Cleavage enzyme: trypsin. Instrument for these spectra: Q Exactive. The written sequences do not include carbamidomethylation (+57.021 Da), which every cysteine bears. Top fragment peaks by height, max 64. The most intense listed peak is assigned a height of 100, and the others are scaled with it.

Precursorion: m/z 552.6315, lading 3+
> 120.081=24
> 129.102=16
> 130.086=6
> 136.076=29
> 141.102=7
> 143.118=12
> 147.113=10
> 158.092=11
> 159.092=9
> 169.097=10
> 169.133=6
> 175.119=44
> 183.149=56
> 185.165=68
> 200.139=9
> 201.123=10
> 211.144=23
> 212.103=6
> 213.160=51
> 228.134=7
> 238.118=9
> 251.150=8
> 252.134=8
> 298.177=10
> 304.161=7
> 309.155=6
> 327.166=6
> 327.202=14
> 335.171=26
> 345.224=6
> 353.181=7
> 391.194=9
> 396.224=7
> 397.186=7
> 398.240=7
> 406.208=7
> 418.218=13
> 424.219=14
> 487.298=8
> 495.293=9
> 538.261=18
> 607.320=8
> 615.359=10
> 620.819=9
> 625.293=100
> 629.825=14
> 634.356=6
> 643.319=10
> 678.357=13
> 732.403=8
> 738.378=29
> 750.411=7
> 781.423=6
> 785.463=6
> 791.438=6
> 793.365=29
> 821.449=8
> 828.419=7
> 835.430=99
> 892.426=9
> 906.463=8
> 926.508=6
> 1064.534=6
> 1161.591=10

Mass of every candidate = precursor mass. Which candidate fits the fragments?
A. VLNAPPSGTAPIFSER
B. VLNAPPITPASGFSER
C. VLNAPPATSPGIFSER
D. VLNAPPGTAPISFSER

Option D, VLNAPPGTAPISFSER. Series b and y, matched ions: 11 for A, 11 for B, 11 for C and 18 for D.

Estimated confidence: secure, 99%
Peak assignments: 175.119 (y1), 304.161 (y2), 391.194 (y3), 538.261 (y4), 625.293 (y5), 738.378 (y6), 835.430 (y7), 418.218 (y7 2+), 906.463 (y8), 1064.534 (y10), 1161.591 (y11), 629.825 (y12 2+), 213.160 (b2), 327.202 (b3), 398.240 (b4), 495.293 (b5), 750.411 (b8), 821.449 (b9), 158.092 (y1-NH3), 620.819 (y12-H2O 2+), 732.403 (b8-H2O), 185.165 (a2), 141.102 (int. AP-CO), 169.097 (int. AP), 183.149 (int. PI-CO), 200.139 (int. LN-CO), 201.123 (int. IS), 211.144 (int. PI), 228.134 (int. LN), 252.134 (int. PPG), 298.177 (int. PIS), 327.166 (int. PGTA), 353.181 (int. PPGT), 396.224 (int. LNAP), 424.219 (int. PPGTA), 120.081 (F immonium)